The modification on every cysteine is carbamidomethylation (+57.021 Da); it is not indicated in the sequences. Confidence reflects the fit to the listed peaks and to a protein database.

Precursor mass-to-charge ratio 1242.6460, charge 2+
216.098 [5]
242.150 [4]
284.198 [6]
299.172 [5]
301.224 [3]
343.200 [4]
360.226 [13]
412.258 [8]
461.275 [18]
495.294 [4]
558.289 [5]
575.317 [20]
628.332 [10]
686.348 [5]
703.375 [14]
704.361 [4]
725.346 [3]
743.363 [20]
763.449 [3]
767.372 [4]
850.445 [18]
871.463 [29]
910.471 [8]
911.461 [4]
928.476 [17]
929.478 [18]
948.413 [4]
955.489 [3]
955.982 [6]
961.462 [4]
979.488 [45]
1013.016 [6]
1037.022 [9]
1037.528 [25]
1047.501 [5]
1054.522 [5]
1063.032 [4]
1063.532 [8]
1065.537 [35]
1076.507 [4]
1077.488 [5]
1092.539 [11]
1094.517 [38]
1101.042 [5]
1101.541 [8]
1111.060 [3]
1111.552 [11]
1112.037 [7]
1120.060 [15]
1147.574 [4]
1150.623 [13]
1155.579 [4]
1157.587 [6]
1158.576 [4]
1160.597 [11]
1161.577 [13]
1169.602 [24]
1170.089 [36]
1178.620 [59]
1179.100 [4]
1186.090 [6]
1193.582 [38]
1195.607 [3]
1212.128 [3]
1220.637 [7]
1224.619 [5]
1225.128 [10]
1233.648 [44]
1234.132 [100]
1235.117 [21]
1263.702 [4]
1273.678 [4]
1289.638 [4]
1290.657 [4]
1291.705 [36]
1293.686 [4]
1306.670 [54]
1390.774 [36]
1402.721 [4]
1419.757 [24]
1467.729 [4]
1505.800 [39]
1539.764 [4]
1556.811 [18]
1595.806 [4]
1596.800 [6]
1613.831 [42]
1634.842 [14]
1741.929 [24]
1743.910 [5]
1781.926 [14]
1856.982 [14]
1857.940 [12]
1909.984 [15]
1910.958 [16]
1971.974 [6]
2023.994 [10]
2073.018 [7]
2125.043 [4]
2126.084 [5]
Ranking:
  LGIQTDDKGHIIVDEFQNTNVK - 99%
Molecular formula: C108H174N30O37
Monoisotopic mass: 2483.2656 Da
Explained intensity: 82%
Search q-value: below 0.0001
Source protein: Glutathione reductase, mitochondrial (GSR, P00390)
Residues: 347-368
Protein's organism: Homo sapiens
Observed mass: 2483.277 Da
Order not fixed by the main ion series: none
Ion assignments:
  1234.132 p-NH3 2+
  1178.620 b11
  1306.670 y11
  979.488 y8
  1233.648 p-H2O 2+
  1613.831 y14
  1505.800 b14
  1094.517 y9
  1193.582 y10
  1291.705 b12
  1390.774 b13
  1065.537 b10
  871.463 b8
  1169.602 b21 2+
  1741.929 y15
  1419.757 y12
  575.317 y5
  743.363 b7
  1556.811 y13
  850.445 y7
  461.275 y4
  929.478 b9 M+1
  928.476 b9
  1909.984 b17
  1120.060 b20 2+
  1634.842 b15
  703.375 y6
  1781.926 b16
  1150.623 a11
  360.226 y3
  1111.552 b20-NH3 2+
  1092.539 y19-NH3 2+
  1160.597 b11-H2O
  628.332 b6
  2023.994 b18
  1037.022 y18 2+
  412.258 b4
  1101.541 y19 2+ M+1
  1063.532 b19 2+ M+1
  910.471 b9-H2O
  2073.018 y18
  1971.974 y17
  955.982 b17 2+ M+1
  1157.587 y20 2+
  1186.090 y21 2+
  1596.800 y14-NH3
  284.198 b3
  686.348 y6-NH3
  1101.042 y19 2+
  299.172 GIQ internal
  558.289 y5-NH3
  1054.522 b19-NH3 2+
  216.098 NT internal
  1077.488 y9-NH3
  2125.043 b19
  343.200 y3-NH3
  1289.638 y11-NH3
  911.461 b9-NH3
  1063.032 b19 2+
  242.150 IQ internal
  1402.721 y12-NH3
  1263.702 a12
  495.294 b5-H2O
  1595.806 y14-H2O
  1076.507 y9-H2O
  725.346 b7-H2O
  1111.060 b20-H2O 2+
  955.489 b17 2+

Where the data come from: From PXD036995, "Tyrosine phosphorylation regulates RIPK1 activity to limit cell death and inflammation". Sampled organism(s): Homo sapiens. Sample conditions: strain: HEK293T; material: cells; genotype: overexpression of Flag-tagged human RIPK1; treatment: anti-Flag pull-down of Flag-RIPK1; extract: anti-Flag immunoprecipitate, in-gel tryptic digest. The digestion used trypsin. The peptide ions were fragmented by HCD; the mass spectrometer was Orbitrap Fusion.